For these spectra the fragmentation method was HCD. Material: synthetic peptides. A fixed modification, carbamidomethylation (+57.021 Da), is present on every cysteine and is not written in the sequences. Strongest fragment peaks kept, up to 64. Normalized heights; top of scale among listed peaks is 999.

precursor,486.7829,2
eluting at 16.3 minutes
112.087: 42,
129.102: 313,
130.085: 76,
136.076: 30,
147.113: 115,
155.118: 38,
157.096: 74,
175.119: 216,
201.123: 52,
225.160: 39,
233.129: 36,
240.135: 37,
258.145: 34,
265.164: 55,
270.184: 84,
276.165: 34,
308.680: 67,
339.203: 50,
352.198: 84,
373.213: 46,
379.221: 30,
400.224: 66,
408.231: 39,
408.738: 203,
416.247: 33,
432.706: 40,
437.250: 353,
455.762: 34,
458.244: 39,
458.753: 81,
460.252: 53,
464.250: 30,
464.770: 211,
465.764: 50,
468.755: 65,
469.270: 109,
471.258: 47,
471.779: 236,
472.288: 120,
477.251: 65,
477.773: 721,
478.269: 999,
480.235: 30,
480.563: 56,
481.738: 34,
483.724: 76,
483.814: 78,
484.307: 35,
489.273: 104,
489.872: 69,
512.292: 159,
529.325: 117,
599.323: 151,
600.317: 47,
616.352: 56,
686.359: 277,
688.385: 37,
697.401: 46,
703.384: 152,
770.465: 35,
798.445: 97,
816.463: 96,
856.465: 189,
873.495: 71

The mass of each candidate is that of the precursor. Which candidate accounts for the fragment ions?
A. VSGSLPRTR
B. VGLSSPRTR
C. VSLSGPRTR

B: VGLSSPRTR.

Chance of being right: 99%
Peak identities: y1 = 175.119 | y2 = 276.165 | y4 = 529.325 | y4++ = 265.164 | y5 = 616.352 | y5++ = 308.680 | y6 = 703.384 | y6++ = 352.198 | y7 = 816.463 | y7++ = 408.738 | y8 = 873.495 | y8++ = 437.250 | b2 = 157.096 | b3 = 270.184 | b7 = 697.401 | b8 = 798.445 | y4-NH3 = 512.292 | y5-NH3 = 599.323 | y6-NH3 = 686.359 | y7-NH3++ = 400.224 | y8-NH3 = 856.465 | b4-H2O = 339.203 | a2 = 129.102 | precursor-H2O++ = 477.773 | precursor-NH3++ = 478.269 | int. LS = 201.123 | int. GLS-H2O = 240.135 | int. GLS = 258.145 | imm. R-NH3 = 112.087